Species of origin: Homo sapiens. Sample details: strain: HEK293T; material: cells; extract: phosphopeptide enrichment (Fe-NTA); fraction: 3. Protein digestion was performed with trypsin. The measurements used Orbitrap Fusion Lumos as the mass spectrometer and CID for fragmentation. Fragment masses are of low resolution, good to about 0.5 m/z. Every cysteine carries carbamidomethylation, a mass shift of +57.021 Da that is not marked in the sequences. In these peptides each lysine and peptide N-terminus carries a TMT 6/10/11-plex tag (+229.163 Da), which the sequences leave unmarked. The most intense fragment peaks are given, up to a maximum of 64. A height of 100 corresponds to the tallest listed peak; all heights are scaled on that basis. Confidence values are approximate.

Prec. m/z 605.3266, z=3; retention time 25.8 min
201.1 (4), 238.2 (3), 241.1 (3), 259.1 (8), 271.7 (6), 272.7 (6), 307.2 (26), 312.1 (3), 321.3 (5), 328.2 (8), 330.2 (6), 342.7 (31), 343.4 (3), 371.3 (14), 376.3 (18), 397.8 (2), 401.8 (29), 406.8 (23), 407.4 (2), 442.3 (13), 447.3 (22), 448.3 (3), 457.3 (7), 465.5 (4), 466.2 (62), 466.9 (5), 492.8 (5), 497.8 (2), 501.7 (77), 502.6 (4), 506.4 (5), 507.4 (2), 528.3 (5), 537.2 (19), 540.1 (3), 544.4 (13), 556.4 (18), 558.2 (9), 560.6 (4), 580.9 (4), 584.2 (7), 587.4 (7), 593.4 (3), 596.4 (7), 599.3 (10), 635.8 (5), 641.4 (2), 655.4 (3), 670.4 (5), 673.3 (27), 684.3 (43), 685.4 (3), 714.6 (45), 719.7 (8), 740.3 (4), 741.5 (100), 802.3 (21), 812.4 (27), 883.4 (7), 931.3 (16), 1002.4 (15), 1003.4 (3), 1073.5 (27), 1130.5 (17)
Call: GDVTAEEAAGAS[Dehydrated]PAK
Confidence: 0.90
Chemical formula: C72[13C]8H130N18[15N]2O27 | Mass error: -2.4 ppm | Source protein: MARCKS-related protein (MARCKSL1, P49006) | Position in protein: 11-25 | Organism: Homo sapiens | Measured neutral mass: 1812.958 Da | Order taken from the database: G1-A5
Annotated peaks:
259.1  a1
272.7  y3++
307.2  y4++
342.7  y5++
371.3  y6++
376.3  y1
401.8  b6++
406.8  y7++
442.3  y8++
447.3  y2
448.3  y2 isotope
466.2  b7++
501.7  b8++
537.2  b9++
544.4  y3
584.2  b4-H2O
596.4  y4-NH3
599.3  parent-H2O+++
635.8  b12++
655.4  b5-H2O
673.3  b5
684.3  y5
685.4  y5 isotope
719.7  b14++
741.5  y6
802.3  b6
812.4  y7
883.4  y8
931.3  b7
1002.4  b8
1003.4  b8 isotope
1073.5  b9
1130.5  b10